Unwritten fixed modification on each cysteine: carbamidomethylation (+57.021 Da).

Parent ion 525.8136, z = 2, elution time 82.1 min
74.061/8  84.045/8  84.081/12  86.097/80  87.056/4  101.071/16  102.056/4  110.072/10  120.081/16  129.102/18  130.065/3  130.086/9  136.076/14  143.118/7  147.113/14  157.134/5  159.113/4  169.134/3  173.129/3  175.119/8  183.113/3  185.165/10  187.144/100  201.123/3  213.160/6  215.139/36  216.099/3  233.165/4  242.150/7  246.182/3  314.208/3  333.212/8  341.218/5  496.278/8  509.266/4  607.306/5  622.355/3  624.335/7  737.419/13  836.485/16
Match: TLVLQYSVK - 99%
PTMs: none | Chemical formula: C49H83N11O14 | Theoretical neutral mass: 1049.6121 Da | Precursor error: +0.5 ppm | Bond coverage: 7 of 8 | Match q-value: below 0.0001 | Precursor neutral mass: 1049.613 Da | Order not shown by the fragments: T1-L2
Fragment annotation: 187.144 -> a2; 86.097 -> imm(L/I); 215.139 -> b2; 129.102 -> y1-H2O; 101.071 -> imm(Q); 836.485 -> y7; 147.113 -> y1; 136.076 -> imm(Y); 737.419 -> y6; 84.081 -> imm(K-NH3); 185.165 -> int LV-CO; 130.086 -> y1-NH3; 74.061 -> a1; 84.045 -> imm(Q-NH3); 333.212 -> y3; 496.278 -> y4; 242.150 -> int LQ; 624.335 -> y5; 213.160 -> int LV; 341.218 -> int VLQ; 607.306 -> y5-NH3; 246.182 -> y2; 314.208 -> b3

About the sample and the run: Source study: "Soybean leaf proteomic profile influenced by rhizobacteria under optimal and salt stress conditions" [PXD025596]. The sample was obtained from Glycine max. Conditions of this sample: material: leaf; setting: growth chamber, vermiculite; time: 28 days after planting. Proteins were cut into peptides with trypsin. Spectrometer: Q Exactive HF.